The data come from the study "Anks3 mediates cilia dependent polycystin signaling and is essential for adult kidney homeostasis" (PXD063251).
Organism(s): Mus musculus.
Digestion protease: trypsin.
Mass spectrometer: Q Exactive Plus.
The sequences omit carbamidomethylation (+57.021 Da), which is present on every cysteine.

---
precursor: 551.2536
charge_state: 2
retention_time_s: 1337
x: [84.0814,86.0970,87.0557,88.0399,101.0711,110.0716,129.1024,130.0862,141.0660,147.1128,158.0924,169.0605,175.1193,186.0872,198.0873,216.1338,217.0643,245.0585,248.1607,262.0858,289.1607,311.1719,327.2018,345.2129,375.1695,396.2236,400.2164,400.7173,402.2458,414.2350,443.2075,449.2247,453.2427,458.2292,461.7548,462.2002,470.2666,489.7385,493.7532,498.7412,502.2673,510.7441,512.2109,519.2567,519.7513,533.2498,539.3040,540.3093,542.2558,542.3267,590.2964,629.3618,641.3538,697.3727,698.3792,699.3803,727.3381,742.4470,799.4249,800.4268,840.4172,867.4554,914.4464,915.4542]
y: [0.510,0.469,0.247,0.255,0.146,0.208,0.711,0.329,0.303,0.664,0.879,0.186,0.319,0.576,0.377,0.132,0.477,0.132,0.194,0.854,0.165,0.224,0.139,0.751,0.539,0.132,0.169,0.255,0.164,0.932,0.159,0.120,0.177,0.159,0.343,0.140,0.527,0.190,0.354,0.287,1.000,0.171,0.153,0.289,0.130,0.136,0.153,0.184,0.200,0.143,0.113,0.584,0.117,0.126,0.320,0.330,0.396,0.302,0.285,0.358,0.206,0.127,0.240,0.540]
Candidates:
1. M[+15.9949]NLSKS[+79.9663]PTK [99%]
Modifications: oxidation on M1 and phosphorylation on S6
Elemental formula: C42H77N12O18PS
Precursor mass error: -1.0 ppm
Intensity explained: 51%
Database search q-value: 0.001
Precursor neutral mass: 1100.493 Da
Annotated peaks: 502.2673 = p-98^2 | 414.2350 = y4-98 | 262.0858 = b2 | 345.2129 = y3 | 129.1024 = y1-18 | 147.1128 = y1 | 629.3618 = y6-98 | 375.1695 = b3 | 84.0814 = immonium K-17 | 86.0970 = immonium L/I | 727.3381 = y6 | 198.0873 = b2-64 | 130.0862 = y1-17 | 742.4470 = y7-98 | 519.2567 = p-64^2 | 87.0557 = immonium N | 311.1719 = b3-64 | 840.4172 = y7 | 248.1607 = y2 | 512.2109 = y4 | 542.3267 = y5-98 | 462.2002 = b4 | 327.2018 = y3-18 | 216.1338 = internal SK | 245.0585 = b2-17 | 590.2964 = b5